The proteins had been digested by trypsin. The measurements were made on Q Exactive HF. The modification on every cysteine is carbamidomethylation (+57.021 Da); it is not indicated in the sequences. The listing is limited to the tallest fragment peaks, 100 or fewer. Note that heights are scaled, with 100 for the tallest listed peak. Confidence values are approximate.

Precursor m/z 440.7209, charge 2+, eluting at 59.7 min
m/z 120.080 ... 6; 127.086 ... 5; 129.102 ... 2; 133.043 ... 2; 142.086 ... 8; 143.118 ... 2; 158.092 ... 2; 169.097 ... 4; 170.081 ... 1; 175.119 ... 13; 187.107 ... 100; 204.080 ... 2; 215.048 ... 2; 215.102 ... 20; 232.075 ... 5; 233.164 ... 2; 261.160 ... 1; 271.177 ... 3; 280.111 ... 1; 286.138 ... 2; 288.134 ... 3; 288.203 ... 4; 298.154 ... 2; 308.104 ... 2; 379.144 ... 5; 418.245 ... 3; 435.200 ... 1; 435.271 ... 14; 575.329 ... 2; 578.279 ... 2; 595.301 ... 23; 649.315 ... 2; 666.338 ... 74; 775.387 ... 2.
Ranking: {"DVACFLR": "99%"}
Modified residues: only the fixed ones
Molecular formula: C38H61N11O11S
Calculated mass: 879.4273 Da
Error: -0.0 ppm
Intensity explained: 90%
Backbone bonds with an ion: 5 of 6
Neutral mass: 879.427 Da
Order not fixed by the main ion series: D1-V2
Interpreted peaks: 120.080 [imm(F)] | 133.043 [imm(C(cam))] | 158.092 [y1-NH3] | 175.119 [y1] | 187.107 [a2] | 204.080 [internal AC-CO] | 215.102 [b2] | 232.075 [internal AC] | 233.164 [internal FL-CO] | 261.160 [internal FL] | 271.177 [y2-NH3] | 280.111 [internal CF-CO] | 286.138 [b3] | 288.203 [y2] | 298.154 [y4++] | 308.104 [internal CF] | 379.144 [internal ACF] | 418.245 [y3-NH3] | 435.271 [y3] | 578.279 [y4-NH3] | 595.301 [y4] | 649.315 [y5-NH3] | 666.338 [y5]